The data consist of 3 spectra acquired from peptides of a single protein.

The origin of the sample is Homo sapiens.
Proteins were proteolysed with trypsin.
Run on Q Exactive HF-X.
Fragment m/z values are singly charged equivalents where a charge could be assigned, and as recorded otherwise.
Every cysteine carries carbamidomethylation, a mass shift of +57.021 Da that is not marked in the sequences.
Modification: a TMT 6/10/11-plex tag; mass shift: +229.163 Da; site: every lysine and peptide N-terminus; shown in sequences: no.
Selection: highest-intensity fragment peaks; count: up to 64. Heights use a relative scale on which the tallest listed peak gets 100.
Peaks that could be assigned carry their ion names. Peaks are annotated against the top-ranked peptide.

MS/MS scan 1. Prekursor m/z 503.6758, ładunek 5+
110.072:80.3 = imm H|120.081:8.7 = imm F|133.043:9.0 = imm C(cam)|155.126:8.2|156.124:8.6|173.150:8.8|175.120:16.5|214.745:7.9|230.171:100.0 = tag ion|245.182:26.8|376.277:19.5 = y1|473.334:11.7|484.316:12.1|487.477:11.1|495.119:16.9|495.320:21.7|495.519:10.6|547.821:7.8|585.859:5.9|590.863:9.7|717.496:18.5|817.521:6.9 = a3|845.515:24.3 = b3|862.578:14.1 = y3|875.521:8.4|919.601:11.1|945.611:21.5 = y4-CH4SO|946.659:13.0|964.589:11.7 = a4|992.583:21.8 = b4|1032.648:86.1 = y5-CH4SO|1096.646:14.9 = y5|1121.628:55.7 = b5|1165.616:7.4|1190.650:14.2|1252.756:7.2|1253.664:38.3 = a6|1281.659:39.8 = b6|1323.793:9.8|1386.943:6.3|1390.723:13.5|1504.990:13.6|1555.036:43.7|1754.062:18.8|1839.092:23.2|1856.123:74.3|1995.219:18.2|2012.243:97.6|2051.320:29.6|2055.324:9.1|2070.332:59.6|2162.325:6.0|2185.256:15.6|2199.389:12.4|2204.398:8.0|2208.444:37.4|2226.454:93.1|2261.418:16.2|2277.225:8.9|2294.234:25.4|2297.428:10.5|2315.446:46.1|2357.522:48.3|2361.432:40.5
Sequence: EKEFECHSM[Oxidation]KEK
Probability: 99%

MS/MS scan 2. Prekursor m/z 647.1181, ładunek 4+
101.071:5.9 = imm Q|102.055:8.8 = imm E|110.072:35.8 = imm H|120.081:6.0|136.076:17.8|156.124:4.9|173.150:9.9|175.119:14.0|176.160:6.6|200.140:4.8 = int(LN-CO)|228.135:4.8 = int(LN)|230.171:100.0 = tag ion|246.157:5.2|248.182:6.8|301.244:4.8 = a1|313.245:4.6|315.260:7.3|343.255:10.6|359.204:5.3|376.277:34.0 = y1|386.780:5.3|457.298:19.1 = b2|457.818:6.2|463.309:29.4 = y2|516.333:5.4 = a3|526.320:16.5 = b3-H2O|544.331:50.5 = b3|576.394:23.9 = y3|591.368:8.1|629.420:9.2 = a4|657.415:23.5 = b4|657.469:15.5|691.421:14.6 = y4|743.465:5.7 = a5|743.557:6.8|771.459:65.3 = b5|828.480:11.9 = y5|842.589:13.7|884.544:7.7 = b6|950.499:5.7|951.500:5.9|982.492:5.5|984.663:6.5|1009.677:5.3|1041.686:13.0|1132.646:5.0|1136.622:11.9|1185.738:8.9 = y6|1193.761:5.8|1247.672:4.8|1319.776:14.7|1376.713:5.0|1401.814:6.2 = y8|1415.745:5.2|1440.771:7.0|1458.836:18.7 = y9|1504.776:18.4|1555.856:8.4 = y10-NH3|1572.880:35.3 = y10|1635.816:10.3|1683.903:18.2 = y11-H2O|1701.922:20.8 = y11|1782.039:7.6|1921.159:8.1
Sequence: VQSLNIENGSEKHDLSK
Probability: 99%

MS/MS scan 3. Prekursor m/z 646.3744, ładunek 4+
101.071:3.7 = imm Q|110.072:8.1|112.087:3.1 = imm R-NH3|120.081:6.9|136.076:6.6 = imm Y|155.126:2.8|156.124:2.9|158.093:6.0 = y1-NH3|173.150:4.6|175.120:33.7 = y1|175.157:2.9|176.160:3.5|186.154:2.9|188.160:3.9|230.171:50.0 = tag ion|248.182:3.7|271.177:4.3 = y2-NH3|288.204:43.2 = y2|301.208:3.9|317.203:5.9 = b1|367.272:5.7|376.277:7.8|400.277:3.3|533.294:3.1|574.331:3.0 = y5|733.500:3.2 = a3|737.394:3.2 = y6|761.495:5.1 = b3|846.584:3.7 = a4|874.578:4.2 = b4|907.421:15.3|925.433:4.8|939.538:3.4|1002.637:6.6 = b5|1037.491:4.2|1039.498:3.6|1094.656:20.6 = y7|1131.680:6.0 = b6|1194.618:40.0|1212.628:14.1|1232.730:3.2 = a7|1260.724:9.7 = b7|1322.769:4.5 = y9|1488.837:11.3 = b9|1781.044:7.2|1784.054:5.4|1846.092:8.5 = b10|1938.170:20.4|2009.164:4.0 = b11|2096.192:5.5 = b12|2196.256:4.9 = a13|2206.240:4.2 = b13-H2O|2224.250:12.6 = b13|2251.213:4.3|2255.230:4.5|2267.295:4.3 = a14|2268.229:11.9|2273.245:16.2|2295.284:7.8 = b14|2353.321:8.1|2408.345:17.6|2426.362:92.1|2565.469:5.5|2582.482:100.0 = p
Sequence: SSKLQEELDKYSQALR
Probability: 99%

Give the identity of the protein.
Thyroid receptor-interacting protein 11 (TRIP11, Q15643).